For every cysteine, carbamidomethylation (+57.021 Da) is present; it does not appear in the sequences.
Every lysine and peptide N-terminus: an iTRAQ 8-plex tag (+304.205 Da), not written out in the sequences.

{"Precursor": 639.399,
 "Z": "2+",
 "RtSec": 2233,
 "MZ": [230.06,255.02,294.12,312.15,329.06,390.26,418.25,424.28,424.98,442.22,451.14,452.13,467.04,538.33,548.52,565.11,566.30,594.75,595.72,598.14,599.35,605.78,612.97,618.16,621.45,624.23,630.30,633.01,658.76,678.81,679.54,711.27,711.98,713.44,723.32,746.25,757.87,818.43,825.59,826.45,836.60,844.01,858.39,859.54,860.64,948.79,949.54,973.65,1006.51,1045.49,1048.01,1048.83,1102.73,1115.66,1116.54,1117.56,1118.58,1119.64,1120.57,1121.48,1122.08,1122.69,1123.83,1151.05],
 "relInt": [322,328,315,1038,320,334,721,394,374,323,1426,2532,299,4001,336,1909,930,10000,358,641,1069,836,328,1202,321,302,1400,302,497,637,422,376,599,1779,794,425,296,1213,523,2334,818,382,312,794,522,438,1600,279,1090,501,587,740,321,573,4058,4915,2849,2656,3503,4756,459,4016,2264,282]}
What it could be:
1. FLASILGPR [0.99]
Modified residues: only the fixed ones
Molecular formula: C53[13C]7H100N15[15N]O14
Theoretical neutral mass: 1276.7810 Da
Species: Saccharomyces cerevisiae
Precursor neutral mass: 1276.783 Da
Stretches of unproven order: A3-S4, P8-R9
Explained peaks: 329.06 is y3; 442.22 is y4; 713.44 is y7; 826.45 is y8; 452.13 is b1; 565.11 is b2; 723.32 is b4; 836.60 is b5; 949.54 is b6; 1006.51 is b7; 255.02 is y2-17; 312.15 is y3-17; 618.16 is b3-18; 818.43 is b5-18; 630.30 is precursor-18^2+; 566.30 is b2 13C

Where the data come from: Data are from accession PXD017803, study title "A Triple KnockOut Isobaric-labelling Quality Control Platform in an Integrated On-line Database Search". This sample is of Saccharomyces cerevisiae origin. Protease: trypsin. Fragmentation | CID. Fragment masses are of low resolution, good to about 0.5 m/z.